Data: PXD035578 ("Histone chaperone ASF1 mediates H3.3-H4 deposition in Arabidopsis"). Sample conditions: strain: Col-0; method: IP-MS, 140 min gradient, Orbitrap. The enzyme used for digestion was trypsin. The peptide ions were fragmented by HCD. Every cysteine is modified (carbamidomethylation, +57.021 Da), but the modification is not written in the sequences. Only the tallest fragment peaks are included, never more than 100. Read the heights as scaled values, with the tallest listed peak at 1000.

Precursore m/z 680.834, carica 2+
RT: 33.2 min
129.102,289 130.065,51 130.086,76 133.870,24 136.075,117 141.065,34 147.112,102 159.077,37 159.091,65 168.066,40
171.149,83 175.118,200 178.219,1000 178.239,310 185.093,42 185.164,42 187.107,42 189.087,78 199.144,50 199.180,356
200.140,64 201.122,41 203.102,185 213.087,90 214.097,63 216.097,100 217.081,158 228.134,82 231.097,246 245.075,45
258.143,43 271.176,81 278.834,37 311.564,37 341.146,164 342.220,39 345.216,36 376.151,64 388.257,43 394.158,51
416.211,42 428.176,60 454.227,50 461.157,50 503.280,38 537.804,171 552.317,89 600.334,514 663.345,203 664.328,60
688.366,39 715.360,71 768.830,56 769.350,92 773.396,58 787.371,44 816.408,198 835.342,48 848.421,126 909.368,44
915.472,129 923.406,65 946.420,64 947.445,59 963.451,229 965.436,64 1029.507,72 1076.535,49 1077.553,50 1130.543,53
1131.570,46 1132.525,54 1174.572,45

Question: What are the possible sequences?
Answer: TETNVTDPDQLK [99%]

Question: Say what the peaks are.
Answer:
| m/z | ion |
|---|---|
| 129.102 | y1-H2O |
| 130.086 | y1-NH3 |
| 147.112 | y1 |
| 203.102 | a2 |
| 213.087 | b2-H2O |
| 231.097 | b2 |
| 341.146 | internal PDQ |
| 388.257 | y3 |
| 416.211 | internal TNVT |
| 428.176 | b4-H2O |
| 454.227 | internal PDQL |
| 503.280 | y4 |
| 600.334 | y5 |
| 715.360 | y6 |
| 816.408 | y7 |
| 915.472 | y8 |

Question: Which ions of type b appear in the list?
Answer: b2.

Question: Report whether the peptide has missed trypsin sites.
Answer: Zero missed sites.

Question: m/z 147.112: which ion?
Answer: m/z 147.112: y1, the last residue (K), charge 1+.

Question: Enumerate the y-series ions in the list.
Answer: y1, y3, y4, y5, y6, y7 and y8.